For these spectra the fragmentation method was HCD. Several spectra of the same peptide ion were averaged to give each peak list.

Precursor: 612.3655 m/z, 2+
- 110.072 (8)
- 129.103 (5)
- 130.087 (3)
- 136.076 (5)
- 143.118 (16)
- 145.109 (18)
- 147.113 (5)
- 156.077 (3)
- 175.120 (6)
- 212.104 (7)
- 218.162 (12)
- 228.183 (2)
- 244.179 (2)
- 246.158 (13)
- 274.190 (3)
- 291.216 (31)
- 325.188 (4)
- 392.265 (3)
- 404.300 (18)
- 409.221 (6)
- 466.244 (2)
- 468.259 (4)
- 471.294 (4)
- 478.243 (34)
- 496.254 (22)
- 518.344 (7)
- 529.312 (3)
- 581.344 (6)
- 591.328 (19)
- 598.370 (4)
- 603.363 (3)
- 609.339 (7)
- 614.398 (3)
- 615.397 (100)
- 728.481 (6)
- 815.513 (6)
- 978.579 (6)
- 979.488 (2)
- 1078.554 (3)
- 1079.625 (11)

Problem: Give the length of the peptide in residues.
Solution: The peptide has 8 residues.

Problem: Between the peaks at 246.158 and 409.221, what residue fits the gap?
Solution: The step is 163.063; tyrosine (Y) has residue mass 163.063 and matches it.

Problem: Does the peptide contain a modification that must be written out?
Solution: Yes, this peptide has an iTRAQ 4-plex tag on the N-terminus and an iTRAQ 4-plex tag on K8.

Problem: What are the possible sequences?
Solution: [iTRAQ4plex]-TYSIPNLK[iTRAQ4plex]
Est. probability: 99%

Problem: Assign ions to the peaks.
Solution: 291.22 -> y1, 404.30 -> y2, 518.34 -> y3, 615.40 -> y4, 728.48 -> y5, 815.51 -> y6, 978.58 -> y7, 246.16 -> b1, 409.22 -> b2, 496.25 -> b3, 609.34 -> b4, 274.19 -> y1-NH3, 598.37 -> y4-NH3, 478.24 -> b3-H2O, 591.33 -> b4-H2O, 218.16 -> a1, 468.26 -> a3, 581.34 -> a4, 603.36 -> parent-H2O++, 212.10 -> internal PN, 325.19 -> internal IPN, 136.08 -> imm(Y), 145.11 -> cleaved tag